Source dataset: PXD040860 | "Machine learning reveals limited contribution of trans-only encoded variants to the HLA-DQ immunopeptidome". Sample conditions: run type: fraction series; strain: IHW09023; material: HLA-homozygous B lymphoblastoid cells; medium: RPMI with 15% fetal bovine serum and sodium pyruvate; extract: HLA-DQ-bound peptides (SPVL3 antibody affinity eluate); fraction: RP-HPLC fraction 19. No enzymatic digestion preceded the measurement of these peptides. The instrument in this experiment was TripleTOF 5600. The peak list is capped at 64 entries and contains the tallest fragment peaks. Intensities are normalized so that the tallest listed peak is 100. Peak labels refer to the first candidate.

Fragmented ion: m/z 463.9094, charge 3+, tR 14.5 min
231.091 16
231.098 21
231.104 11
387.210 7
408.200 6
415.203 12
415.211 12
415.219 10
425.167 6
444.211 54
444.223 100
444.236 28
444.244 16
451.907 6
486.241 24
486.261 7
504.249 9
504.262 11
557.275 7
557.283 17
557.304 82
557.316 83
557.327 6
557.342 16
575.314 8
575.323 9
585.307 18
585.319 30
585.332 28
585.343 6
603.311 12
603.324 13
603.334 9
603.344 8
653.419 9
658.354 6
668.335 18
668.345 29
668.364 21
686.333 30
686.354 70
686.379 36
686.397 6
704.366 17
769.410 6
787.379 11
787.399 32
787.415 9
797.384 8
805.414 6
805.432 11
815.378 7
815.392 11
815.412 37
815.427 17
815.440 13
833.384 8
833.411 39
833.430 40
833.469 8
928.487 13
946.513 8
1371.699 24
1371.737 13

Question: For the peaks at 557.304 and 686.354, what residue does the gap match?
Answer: Gap of 129.050 observed, consistent with residue mass 129.043 for glutamate (E).

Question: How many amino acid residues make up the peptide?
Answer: It contains 12 residues.

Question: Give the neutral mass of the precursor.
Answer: 1388.706 Da, where the mass equals 3 times (m/z − 1.00728).

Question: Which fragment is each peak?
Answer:
y2 231.098
y3 387.210
y4 444.223
y5 557.304
y6 686.354
y7 787.399
b4 504.262
b5 603.324
b6 704.366
b7 833.411
b8 946.513
y6-H2O 668.335
y7-H2O 769.410
b3-H2O 415.211
b4-H2O 486.241
b5-H2O 585.319
b7-H2O 815.412
b7-H2O++ 408.200
b8-H2O 928.487
a7 805.432

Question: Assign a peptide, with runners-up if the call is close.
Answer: EFRAVTELGRPD (near certain)